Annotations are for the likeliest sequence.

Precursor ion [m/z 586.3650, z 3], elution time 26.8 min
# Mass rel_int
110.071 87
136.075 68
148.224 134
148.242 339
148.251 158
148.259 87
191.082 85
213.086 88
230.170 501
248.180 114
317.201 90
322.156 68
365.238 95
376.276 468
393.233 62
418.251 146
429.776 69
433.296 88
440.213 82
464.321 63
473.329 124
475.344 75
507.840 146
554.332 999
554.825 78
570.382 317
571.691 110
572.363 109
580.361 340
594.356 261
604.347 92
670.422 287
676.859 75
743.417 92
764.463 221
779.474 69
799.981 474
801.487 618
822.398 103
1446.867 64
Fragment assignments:
230.170  whole tag
317.201  b1+
376.276  y1+
418.251  b2+
464.321  y4++
473.329  y2+
507.840  y5++
570.382  y3+
572.363  y6++
580.361  prec-H2O+++
594.356  b7++
670.422  y8++
743.417  b5+
Best candidate: [TMT6plex]-STPVESK[TMT6plex]PPK[TMT6plex] (prob. 0.99)
Modified residues: a TMT 6/10/11-plex tag on the N-terminus, a TMT 6/10/11-plex tag on K7 and a TMT 6/10/11-plex tag on K10
Molecular formula: C71[13C]12H140N15[15N]3O22
Monoisotopic mass: 1756.0703 Da
Intensity explained: 39%
Backbone bonds with an ion: 8 of 9
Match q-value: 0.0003
Protein match: KIAA1210 (PCLO, A0ABI7VVA1)
Organism: Felis catus
Order taken from the database: P3-V4

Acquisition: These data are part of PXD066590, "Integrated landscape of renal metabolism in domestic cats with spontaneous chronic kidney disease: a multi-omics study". The biological source of the sample is Felis catus. For digestion, trypsin was used. These spectra were measured on Orbitrap Fusion Lumos.